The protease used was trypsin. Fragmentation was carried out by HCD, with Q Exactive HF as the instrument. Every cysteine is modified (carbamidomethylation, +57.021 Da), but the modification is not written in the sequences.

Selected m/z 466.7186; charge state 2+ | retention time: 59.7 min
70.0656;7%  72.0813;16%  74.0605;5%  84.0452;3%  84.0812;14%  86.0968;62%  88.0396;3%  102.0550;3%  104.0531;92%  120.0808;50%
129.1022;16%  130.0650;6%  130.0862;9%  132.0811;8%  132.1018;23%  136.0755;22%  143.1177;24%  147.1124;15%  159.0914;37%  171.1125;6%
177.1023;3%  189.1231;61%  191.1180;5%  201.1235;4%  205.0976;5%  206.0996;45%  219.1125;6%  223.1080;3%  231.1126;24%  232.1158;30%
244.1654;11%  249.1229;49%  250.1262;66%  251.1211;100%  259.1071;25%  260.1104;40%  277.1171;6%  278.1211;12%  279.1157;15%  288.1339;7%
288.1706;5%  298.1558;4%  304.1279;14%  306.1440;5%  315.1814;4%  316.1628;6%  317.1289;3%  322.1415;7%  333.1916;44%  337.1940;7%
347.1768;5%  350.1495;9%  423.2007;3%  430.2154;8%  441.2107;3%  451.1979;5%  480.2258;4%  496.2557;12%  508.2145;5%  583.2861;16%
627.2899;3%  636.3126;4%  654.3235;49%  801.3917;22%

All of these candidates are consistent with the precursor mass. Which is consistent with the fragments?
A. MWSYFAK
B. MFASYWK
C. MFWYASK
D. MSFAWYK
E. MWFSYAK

B - MFASYWK. A count of matched b and y ions gives 2 for A, 8 for B, 4 for C, 3 for D and 2 for E.

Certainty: 0.99
Assignments: 251.1211 a2+ | 104.0531 M immonium | 120.0808 F immonium | 654.3235 y5+ | 333.1916 y2+ | 159.0914 W immonium | 136.0755 Y immonium | 801.3917 y6+ | 129.1022 y1-H2O+ | 583.2861 y4+ | 147.1124 y1+ | 279.1157 b2+ | 84.0812 K-NH3 immonium | 304.1279 internal ASY-H2O | 496.2557 y3+ | 130.0862 y1-NH3+ | 350.1495 b3+ | 288.1339 internal FAS-H2O | 322.1415 internal ASY | 219.1125 internal FA | 316.1628 y2-NH3+ | 306.1440 internal FAS | 508.2145 internal ASYW | 191.1180 internal FA-CO | 315.1814 y2-H2O+ | 636.3126 y5-H2O+